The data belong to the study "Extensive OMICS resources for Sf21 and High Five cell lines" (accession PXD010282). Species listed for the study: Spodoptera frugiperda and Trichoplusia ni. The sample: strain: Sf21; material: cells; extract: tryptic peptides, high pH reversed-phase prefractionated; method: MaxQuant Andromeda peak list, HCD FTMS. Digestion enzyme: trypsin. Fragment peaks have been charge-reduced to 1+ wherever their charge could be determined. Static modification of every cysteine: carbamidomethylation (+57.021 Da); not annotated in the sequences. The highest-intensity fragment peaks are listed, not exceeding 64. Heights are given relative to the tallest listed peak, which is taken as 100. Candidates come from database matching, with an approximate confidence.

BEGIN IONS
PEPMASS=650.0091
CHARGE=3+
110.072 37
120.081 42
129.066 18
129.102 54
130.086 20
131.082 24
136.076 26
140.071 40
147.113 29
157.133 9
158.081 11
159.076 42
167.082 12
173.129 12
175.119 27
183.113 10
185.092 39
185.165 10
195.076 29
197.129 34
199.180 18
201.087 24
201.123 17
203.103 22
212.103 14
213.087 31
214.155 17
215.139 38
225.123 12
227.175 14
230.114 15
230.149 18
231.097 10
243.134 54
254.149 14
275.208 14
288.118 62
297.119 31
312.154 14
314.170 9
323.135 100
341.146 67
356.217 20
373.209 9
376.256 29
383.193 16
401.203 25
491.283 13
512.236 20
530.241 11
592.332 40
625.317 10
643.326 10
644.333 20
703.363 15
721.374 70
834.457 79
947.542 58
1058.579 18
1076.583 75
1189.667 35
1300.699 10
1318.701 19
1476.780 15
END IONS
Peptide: ETQLSAEIELLETDTKK, very high
Elemental formula: C83H142N20O33
Theoretical neutral mass: 1947.0048 Da
Matched intensity: 49%
Cleavages seen: 13 of 16
Protein: AP-2 complex subunit mu (LOC118268893, A0A2H1WBL6)
Species: Spodoptera frugiperda
Ions assigned: 147.113 -> y1 | 275.208 -> y2 | 376.256 -> y3 | 491.283 -> y4 | 592.332 -> y5 | 721.374 -> y6 | 834.457 -> y7 | 947.542 -> y8 | 1076.583 -> y9 | 1189.667 -> y10 | 1318.701 -> y11 | 1476.780 -> y13 | 231.097 -> b2 | 129.102 -> y1-H2O | 130.086 -> y1-NH3 | 703.363 -> y6-H2O | 1058.579 -> y9-H2O | 1300.699 -> y11-H2O | 213.087 -> b2-H2O | 341.146 -> b3-H2O | 203.103 -> a2 | 644.333 -> precursor-NH3+++ | 288.118 -> internal-SAE | 314.170 -> internal-AEI | 356.217 -> internal-IEL | 401.203 -> internal-LSAE